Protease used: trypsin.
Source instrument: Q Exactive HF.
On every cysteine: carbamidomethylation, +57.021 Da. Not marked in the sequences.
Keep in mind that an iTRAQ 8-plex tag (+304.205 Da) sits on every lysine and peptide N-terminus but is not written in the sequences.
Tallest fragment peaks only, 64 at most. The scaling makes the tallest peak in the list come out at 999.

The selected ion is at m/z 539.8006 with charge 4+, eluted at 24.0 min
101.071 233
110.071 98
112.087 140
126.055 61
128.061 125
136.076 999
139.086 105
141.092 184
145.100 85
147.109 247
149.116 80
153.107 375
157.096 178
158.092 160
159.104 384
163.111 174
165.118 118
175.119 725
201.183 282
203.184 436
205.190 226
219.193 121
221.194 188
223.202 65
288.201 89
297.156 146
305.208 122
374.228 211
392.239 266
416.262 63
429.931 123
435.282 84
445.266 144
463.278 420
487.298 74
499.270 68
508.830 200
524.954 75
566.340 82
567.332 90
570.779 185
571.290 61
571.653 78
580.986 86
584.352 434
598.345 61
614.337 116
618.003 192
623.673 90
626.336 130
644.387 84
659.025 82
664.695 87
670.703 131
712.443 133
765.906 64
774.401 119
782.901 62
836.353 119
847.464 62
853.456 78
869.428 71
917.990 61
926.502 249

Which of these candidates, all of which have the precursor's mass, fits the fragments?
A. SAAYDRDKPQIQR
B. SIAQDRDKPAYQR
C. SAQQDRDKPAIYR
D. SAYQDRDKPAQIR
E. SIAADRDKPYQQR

Option D: SAYQDRDKPAQIR. Matched b and y ion counts: 6 for A, 2 for B, 4 for C, 18 for D and 2 for E.

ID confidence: very likely, 90%
Peak labels: 101.071 (Q immonium) | 112.087 (R-NH3 immonium) | 136.076 (Y immonium) | 158.092 (y1-NH3) | 175.119 (y1) | 288.201 (y2) | 297.156 (int. PAQ) | 392.239 (b1) | 416.262 (y3) | 429.931 (y8+++) | 435.282 (a2) | 445.266 (b2-H2O) | 463.278 (b2) | 487.298 (y4) | 508.830 (y6++) | 524.954 (b8+++) | 566.340 (y7++) | 567.332 (y5-NH3) | 570.779 (b7++) | 580.986 (b10+++) | 584.352 (y5) | 598.345 (a3) | 623.673 (b11+++) | 626.336 (b3) | 644.387 (y8++) | 847.464 (y11++) | 869.428 (b5) | 926.502 (b11-NH3++)